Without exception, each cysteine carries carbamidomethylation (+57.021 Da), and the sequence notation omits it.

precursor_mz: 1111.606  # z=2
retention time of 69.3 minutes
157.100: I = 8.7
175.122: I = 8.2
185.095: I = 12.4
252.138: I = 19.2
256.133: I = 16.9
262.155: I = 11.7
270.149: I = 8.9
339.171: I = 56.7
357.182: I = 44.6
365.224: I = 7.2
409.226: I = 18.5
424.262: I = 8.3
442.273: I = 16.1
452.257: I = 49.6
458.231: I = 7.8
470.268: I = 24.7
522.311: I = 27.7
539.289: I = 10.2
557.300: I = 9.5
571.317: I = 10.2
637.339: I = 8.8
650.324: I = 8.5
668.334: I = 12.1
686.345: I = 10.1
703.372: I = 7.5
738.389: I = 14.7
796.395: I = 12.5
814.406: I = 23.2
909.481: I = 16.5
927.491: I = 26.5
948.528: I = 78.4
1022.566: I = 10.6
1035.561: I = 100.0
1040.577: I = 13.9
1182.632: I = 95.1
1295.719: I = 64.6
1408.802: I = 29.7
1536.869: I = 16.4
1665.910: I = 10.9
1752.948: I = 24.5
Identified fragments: [(1035.56, "y9"), (1182.63, "y10"), (948.53, "y8"), (1295.72, "y11"), (339.17, "b4-H2O"), (452.26, "b5-H2O"), (357.18, "b4"), (1408.80, "y12"), (522.31, "y4"), (927.49, "b9"), (470.27, "b5"), (1752.95, "y15"), (814.41, "b8"), (252.14, "internal PAT-H2O"), (409.23, "y3"), (256.13, "b3"), (909.48, "b9-H2O"), (1536.87, "y13"), (442.27, "a5"), (738.39, "y6"), (1040.58, "b10"), (796.40, "b8-H2O"), (185.10, "b2"), (668.33, "b7-H2O"), (262.16, "y2"), (1665.91, "y14"), (1022.57, "b10-H2O"), (539.29, "b6-H2O"), (686.35, "b7"), (557.30, "b6"), (270.15, "internal PAT"), (637.34, "y5"), (157.10, "a2"), (175.12, "y1"), (458.23, "internal ISEQ")]
Top candidate: SPATISEQLLFSPITDIFSR
Chance of being right: 99%
Mods: none
Molecular formula: C101H160N24O32
Monoisotopic mass: 2221.1630 Da
From protein: Alpha/beta hydrolase (BTBSAS_10145, A0A1D2K034)
Position in protein: 211-230
Species: Brochothrix thermosphacta

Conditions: Recorded for this sample: material: bacterial cells; medium: meat simulation medium; time: exponential growth phase. Proteolysis was carried out with trypsin. Data were collected with HCD fragmentation on Q Exactive HF-X.